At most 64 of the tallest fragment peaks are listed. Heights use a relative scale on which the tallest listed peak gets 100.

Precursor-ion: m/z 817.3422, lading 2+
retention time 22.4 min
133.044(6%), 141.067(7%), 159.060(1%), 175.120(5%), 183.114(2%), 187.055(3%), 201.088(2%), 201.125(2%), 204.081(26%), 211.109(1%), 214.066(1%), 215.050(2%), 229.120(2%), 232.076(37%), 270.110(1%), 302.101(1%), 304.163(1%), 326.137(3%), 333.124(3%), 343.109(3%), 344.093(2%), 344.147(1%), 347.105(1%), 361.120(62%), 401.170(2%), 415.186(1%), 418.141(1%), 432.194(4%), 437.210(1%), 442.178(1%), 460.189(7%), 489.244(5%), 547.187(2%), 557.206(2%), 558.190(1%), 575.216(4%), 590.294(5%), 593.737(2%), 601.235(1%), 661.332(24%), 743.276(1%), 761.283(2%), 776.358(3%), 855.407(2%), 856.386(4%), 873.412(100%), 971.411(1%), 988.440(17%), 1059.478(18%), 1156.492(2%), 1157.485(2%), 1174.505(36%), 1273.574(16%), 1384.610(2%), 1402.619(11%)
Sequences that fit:
- C[+57.0215]AEVDADPDATGQER (near certain, 99%)
Mods: carbamidomethylation on C1; Calculated mass: 1632.6686 Da; Error: +0.8 ppm; Share of listed intensity explained: 94%; Backbone bonds with an ion: 12 of 14; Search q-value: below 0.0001; Observed mass: 1632.670 Da
Marked peaks:
mz,ion
133.04,a1
175.12,y1
201.09,int AE
201.13,int EV-CO
204.08,a2
211.11,int EV-H2O
214.07,b2-H2O
229.12,int EV
232.08,b2
302.10,int DAD
304.16,y2
326.14,int EVD-H2O
333.12,a3
343.11,b3-H2O
344.15,int EVD
361.12,b3
401.17,int VDAD
415.19,int AEVD
432.19,a4
437.21,y8++
442.18,b4-H2O
460.19,b4
489.24,y4
557.21,b5-H2O
575.22,b5
590.29,y5
661.33,y6
743.28,b7-H2O
761.28,b7
776.36,y7
855.41,y8-H2O
856.39,y8-NH3
873.41,y8
971.41,y9-NH3
988.44,y9
1059.48,y10
1156.49,y11-H2O
1157.49,y11-NH3
1174.51,y11
1273.57,y12
1384.61,y13-H2O
1402.62,y13

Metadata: Sample source (organism): Trichoplusia ni. The sample: strain: High Five cells; material: purified recombinant human UBR4/KCMF1/CALM1 complex with copurified insect proteins; extract: HisTrap affinity and size-exclusion purification. The protease here was trypsin. The peptide ions were fragmented by HCD; the mass spectrometer was Orbitrap Exploris 480.